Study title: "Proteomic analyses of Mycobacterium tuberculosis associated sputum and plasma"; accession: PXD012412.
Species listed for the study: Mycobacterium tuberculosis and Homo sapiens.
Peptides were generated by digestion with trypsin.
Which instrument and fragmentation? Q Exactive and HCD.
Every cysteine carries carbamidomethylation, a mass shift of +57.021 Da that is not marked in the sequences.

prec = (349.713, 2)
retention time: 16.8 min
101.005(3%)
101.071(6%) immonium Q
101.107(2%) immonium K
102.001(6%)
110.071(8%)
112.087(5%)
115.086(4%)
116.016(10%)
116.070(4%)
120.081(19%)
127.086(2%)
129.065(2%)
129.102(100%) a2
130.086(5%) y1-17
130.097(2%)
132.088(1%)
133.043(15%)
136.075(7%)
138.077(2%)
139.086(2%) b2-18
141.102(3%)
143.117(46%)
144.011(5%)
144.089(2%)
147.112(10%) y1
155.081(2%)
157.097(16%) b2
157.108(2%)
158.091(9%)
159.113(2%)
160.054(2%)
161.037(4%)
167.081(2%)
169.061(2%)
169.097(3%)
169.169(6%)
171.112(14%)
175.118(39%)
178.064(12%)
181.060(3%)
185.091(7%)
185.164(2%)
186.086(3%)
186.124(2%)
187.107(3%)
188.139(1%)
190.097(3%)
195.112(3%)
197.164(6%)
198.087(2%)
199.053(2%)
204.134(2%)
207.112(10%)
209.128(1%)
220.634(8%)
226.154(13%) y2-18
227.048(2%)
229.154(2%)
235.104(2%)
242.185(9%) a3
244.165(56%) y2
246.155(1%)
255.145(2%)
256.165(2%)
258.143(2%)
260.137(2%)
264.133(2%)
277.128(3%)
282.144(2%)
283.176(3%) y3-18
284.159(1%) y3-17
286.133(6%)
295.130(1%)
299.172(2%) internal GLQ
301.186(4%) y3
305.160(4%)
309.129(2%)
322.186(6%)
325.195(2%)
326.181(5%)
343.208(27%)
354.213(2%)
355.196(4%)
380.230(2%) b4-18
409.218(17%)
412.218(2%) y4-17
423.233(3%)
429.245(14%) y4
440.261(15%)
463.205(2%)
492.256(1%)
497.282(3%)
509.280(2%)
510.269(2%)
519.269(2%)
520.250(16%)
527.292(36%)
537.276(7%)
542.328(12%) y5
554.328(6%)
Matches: {"VGLQGPK": "95%"}
Mods: none
Molecular formula: C31H55N9O9
Matched intensity: 34%
Backbone bonds with an ion: 5 of 6
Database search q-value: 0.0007
Species: Homo sapiens
Precursor neutral mass: 697.411 Da
Residues whose order the peaks leave open: V1-G2